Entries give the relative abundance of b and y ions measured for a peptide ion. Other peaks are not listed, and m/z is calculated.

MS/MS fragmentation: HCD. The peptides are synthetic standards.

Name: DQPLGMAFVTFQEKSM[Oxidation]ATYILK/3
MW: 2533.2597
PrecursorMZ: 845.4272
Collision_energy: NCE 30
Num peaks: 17
147.113 36 y(1)+
244.093 100 b(2)+
260.197 28 y(2)+
341.146 19 b(3)+
373.281 9 y(3)+
454.230 6 b(4)+
536.344 5 y(4)+
788.408 22 y(13)++
837.942 17 y(14)++
911.476 42 y(15)++
942.496 18 y(8)+
946.995 42 y(16)++
1012.515 22 y(17)++
1041.026 96 y(18)++
1070.591 11 y(9)+
1097.568 31 y(19)++
1146.094 96 y(20)++

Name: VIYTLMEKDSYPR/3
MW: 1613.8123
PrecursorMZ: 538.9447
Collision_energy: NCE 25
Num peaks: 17
175.119 1 y(1)+
213.160 11 b(2)+
272.172 1 y(2)+
376.223 1 b(3)+
447.719 1 y(7)++
477.271 1 b(4)+
513.240 2 y(8)++
522.267 3 y(4)+
569.782 4 y(9)++
620.306 10 y(10)++
637.294 2 y(5)+
701.837 100 y(11)++
758.379 13 y(12)++
765.389 1 y(6)+
894.432 2 y(7)+
1025.472 2 y(8)+
1138.556 1 y(9)+

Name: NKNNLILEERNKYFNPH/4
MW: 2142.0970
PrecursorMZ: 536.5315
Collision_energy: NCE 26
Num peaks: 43
156.077 13 y(1)+
236.119 3 b(4)++
243.145 4 b(2)+
253.130 23 y(2)+
257.624 1 y(4)++
292.661 21 b(5)++
339.156 5 y(5)++
349.203 6 b(6)++
357.188 2 b(3)+
359.186 3 y(8)+++
367.172 4 y(3)+
402.200 5 y(9)+++
403.203 1 y(6)++
405.745 1 b(7)++
445.214 2 y(10)+++
460.225 1 y(7)++
470.267 2 b(8)++
471.231 33 b(4)+
482.909 21 y(11)+++
514.241 8 y(4)+
520.604 8 y(12)+++
538.275 5 y(8)++
543.962 3 b(13)+++
558.298 2 y(13)+++
584.315 50 b(5)+
596.313 2 y(14)+++
602.797 11 y(9)++
630.999 1 b(15)+++
634.327 11 y(15)+++
663.350 3 b(16)+++
667.318 28 y(10)++
669.860 1 b(11)++
677.025 3 y(16)+++
677.304 3 y(5)+
697.399 9 b(6)+
723.860 100 y(11)++
733.907 3 b(12)++
780.402 24 y(12)++
810.483 1 b(7)+
836.944 1 y(13)++
893.965 1 y(14)++
939.526 1 b(8)+
1068.568 1 b(9)+

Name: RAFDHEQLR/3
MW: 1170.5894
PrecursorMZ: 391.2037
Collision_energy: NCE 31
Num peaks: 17
175.119 28 y(1)+
228.146 3 b(2)+
288.203 13 y(2)+
314.154 36 b(5)++
341.685 25 y(5)++
375.214 8 b(3)+
378.675 10 b(6)++
416.262 45 y(3)+
442.704 11 b(7)++
472.733 2 y(7)++
490.241 100 b(4)+
499.246 4 b(8)++
508.251 5 y(8)++
545.304 63 y(4)+
627.300 10 b(5)+
682.363 7 y(5)+
797.390 3 y(6)+

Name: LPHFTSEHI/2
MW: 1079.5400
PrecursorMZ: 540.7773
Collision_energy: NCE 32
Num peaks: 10
132.102 21 y(1)+
211.144 13 b(2)+
269.161 40 y(2)+
435.709 100 y(7)++
475.230 11 b(8)++
484.235 60 y(8)++
586.283 25 y(5)+
733.352 60 y(6)+
870.410 33 y(7)+
967.463 18 y(8)+

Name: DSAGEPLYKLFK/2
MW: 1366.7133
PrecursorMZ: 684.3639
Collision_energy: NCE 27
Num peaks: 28
147.113 8 y(1)+
203.066 9 b(2)+
274.103 7 b(3)+
294.181 9 y(2)+
331.125 21 b(4)+
407.265 6 y(3)+
454.784 18 y(7)++
460.167 25 b(5)+
481.235 1 b(9)++
519.305 2 y(8)++
535.360 7 y(4)+
537.777 1 b(10)++
547.816 14 y(9)++
557.220 1 b(6)+
583.334 28 y(10)++
611.311 1 b(11)++
626.850 17 y(11)++
670.304 3 b(7)+
698.424 7 y(5)+
811.508 3 y(6)+
833.368 4 b(8)+
908.560 100 y(7)+
961.463 1 b(9)+
1037.603 6 y(8)+
1074.547 6 b(10)+
1094.625 19 y(9)+
1165.662 6 y(10)+
1221.615 5 b(11)+

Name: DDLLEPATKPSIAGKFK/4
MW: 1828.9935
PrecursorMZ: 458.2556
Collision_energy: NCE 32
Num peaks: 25
147.113 19 y(1)+
231.061 33 b(2)+
275.671 8 y(5)++
283.173 3 y(8)+++
294.181 15 y(2)+
332.213 1 y(6)++
344.145 22 b(3)+
415.584 57 y(12)+++
424.255 25 y(8)++
457.229 2 b(4)+
479.298 25 y(4)+
488.303 6 y(9)++
538.827 9 y(10)++
550.335 39 y(5)+
574.345 20 y(11)++
586.272 2 b(5)+
622.872 100 y(12)++
663.419 3 y(6)+
687.393 8 y(13)++
743.935 5 y(14)++
750.451 7 y(7)+
847.504 58 y(8)+
975.599 4 y(9)+
1076.646 5 y(10)+
1147.683 2 y(11)+